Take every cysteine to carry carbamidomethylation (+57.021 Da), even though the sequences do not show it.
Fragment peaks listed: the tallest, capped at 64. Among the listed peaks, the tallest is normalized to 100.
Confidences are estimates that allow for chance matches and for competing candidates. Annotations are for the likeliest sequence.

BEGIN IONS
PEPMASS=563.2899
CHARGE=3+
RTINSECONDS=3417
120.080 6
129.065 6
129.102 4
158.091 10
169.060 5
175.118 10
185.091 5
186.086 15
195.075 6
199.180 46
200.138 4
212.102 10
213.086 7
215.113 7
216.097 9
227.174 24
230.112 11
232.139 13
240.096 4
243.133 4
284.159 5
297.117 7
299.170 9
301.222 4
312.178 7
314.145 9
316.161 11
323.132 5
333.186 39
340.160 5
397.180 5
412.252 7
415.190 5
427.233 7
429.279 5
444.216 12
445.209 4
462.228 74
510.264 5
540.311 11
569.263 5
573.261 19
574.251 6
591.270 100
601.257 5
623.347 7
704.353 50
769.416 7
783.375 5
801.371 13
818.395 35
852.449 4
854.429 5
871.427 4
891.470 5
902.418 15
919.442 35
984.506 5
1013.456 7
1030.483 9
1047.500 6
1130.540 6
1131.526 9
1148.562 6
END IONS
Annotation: y1 = 175.12; y2 = 232.14; y3 = 333.19; y4 = 462.23; y5 = 591.27; y6 = 704.35; y7 = 818.40; y8 = 919.44; y9 = 1047.50; b2 = 227.17; b4 = 412.25; b5 = 540.31; b7 = 769.42; b9 = 984.51; y1-NH3 = 158.09; y2-NH3 = 215.11; y3-NH3 = 316.16; y4-H2O = 444.22; y5-H2O = 573.26; y7-NH3 = 801.37; y8-NH3 = 902.42; y9-NH3 = 1030.48; y10-H2O = 1130.54; y10-NH3 = 1131.53; b6-H2O = 623.35; b8-H2O = 852.45; a2 = 199.18; int(GQ) = 186.09; int(QT-H2O) = 212.10; int(TN) = 216.10; int(QT) = 230.11; int(LE) = 243.13; int(LGQ) = 299.17; int(GQQ) = 314.15; int(GQQT) = 415.19
Top hit: ILGQQTQTNLEETGR (firm, 99%)
Mods: none
Mass error: -3.4 ppm
Share of listed intensity explained: 81%
Cleavages seen: 12 of 14
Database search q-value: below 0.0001
Protein match: ATP synthase subunit alpha (MEDL_55948, A0A8S3UNN8)
Species: Mytilus edulis
Neutral mass: 1686.848 Da

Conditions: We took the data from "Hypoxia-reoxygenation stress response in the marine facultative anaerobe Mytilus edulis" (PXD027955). The sample was taken from Mytilus edulis. The digesting enzyme was trypsin. Spectra from Q Exactive.